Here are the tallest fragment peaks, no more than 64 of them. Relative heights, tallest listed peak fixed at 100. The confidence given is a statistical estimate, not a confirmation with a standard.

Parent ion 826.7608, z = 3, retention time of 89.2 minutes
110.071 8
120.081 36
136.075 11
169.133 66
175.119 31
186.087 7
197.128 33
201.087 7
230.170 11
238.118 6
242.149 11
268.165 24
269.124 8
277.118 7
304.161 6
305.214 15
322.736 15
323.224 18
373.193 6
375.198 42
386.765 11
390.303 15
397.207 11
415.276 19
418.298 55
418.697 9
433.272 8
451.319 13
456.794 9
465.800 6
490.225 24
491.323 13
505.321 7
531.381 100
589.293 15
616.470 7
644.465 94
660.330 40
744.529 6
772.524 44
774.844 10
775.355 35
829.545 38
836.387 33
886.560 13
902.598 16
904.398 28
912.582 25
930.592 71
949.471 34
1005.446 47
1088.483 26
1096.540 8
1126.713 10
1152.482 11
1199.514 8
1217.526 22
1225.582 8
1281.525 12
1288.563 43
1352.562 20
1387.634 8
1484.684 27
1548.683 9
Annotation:
mz,ion
175.119,y1+ +R
304.161,y2+ +E
375.198,y3+ +A
490.225,y4+ +D
589.293,y5+ +V
660.330,y6+ +A
775.355,y7+ +D
904.398,y8+ +E
1005.446,y9+ +T
1152.482,y10+ +M[Oxidation]
1281.525,y11+ +Q[Deamidated]
1352.562,y12+ +A
1548.683,y14+ +PV
774.844,y14++
418.298,b1+ +[TMTpro]-I
531.381,b2+ +L
644.465,b3+ +L
772.524,b4+ +Q
829.545,b5+ +G
930.592,b6+ +T
1126.713,b8+ +PV
1088.483,y10-CH4SO+
1217.526,y11-CH4SO+
1288.563,y12-CH4SO+
1387.634,y13-CH4SO+
1484.684,y14-CH4SO+
912.582,b6-H2O+
390.303,a1+
616.470,a3+
744.529,a4+
902.598,a6+
169.133,internal PV-CO
186.087,internal QG
197.128,internal PV
201.087,internal AQ[Deamidated]
242.149,internal LQ
268.165,internal PVA
397.207,internal PVAQ[Deamidated]
305.214,whole tag
Assignment: [TMTpro]-ILLQGTPVAQ[Deamidated]M[Oxidation]TEDAVDAER (99%)
Mods: a TMTpro tag on the N-terminus, deamidation on Q10 and oxidation on M11
Calculated mass: 2477.2644 Da
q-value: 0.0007
Source protein: Complement C3 (C3, P01024)
Residues: 980-999
Taxon: Homo sapiens
Neutral mass: 2477.261 Da

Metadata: Species: Homo sapiens. Protein digestion was performed with trypsin. Precursors were fragmented using HCD; instrument: Orbitrap Exploris 480.